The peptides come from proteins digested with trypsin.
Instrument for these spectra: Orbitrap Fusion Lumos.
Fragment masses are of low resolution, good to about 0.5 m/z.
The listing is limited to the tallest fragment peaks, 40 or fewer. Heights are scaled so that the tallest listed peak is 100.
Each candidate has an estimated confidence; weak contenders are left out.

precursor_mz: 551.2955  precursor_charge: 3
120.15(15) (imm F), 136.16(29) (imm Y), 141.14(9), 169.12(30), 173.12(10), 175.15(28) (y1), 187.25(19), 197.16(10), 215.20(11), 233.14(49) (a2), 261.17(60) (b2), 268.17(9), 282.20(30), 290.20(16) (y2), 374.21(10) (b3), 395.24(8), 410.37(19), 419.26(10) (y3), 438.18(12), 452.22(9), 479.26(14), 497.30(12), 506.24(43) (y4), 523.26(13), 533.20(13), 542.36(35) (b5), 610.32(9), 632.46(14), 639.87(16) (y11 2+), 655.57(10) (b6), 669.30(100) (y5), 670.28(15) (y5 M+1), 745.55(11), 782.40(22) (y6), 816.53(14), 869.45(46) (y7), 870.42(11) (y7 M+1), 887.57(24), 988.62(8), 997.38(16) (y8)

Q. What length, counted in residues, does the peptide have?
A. Number of residues: 14.

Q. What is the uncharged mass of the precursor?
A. Subtract 1.00728 from the m/z and multiply the result by 3: 1650.865 Da.

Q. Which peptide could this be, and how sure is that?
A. LFIPAIQSIYSEDR - high

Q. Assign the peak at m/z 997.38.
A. The peak at m/z 997.38 is y8: the last 8 residues (QSIYSEDR), charge 1+.

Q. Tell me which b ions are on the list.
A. b2, b3, b5 and b6.

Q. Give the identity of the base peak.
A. What appears at m/z 669.30 is y5, namely the last 5 residues (YSEDR), charge 1+.

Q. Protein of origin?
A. Putative tail sheath protein (SPN3US_0256, G5DEZ9), residues 566 to 579.